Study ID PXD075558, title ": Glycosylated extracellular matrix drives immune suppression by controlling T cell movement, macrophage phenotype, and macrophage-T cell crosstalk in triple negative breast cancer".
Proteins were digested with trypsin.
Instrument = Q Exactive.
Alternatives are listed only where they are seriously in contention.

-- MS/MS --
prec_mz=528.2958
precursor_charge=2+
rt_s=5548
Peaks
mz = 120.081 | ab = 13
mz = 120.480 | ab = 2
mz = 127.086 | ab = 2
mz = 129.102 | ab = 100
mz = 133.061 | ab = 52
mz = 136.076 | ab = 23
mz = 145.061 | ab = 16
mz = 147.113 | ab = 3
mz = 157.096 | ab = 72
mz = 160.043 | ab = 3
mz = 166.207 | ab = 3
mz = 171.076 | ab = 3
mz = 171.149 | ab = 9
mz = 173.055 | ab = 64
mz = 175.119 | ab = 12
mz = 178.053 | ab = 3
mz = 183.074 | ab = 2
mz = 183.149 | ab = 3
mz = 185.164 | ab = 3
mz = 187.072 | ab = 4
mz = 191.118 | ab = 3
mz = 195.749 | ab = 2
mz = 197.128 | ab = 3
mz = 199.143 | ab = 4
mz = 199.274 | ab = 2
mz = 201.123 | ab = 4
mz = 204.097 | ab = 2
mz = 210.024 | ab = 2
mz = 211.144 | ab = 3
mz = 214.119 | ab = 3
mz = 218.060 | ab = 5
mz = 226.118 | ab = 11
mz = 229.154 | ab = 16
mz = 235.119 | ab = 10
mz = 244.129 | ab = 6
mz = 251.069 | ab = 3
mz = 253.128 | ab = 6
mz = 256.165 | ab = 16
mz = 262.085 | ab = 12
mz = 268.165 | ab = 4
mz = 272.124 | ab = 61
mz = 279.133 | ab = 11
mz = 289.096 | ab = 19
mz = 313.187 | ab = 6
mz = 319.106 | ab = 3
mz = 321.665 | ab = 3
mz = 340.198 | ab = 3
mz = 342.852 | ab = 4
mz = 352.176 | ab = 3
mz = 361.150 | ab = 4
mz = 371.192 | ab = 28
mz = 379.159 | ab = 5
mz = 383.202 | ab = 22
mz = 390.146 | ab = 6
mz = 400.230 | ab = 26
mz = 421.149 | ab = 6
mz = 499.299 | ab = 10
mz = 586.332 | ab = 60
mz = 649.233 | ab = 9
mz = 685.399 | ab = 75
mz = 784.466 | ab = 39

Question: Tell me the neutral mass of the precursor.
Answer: 1054.577 Da; that is (m/z − 1.00728) times 2.

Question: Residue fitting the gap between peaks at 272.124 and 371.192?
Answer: The distance between the peaks is 99.068, which fits the residue mass of valine (V), 99.068.

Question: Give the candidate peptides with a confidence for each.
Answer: (carb)-EVVVSVPQR
Match probability: 0.90

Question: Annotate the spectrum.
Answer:
145.061  a1
171.149  int. VV-28
173.055  b1
175.119  y1
197.128  int. VP
199.143  int. VV
226.118  int. PQ
244.129  a2
272.124  b2
371.192  b3
383.202  y3-17
400.230  y3
499.299  y4
586.332  y5
685.399  y6
784.466  y7

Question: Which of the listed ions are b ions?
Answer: b1, b2 and b3.

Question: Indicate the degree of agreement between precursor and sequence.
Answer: -0.1 ppm, based on a calculated m/z of 528.2958.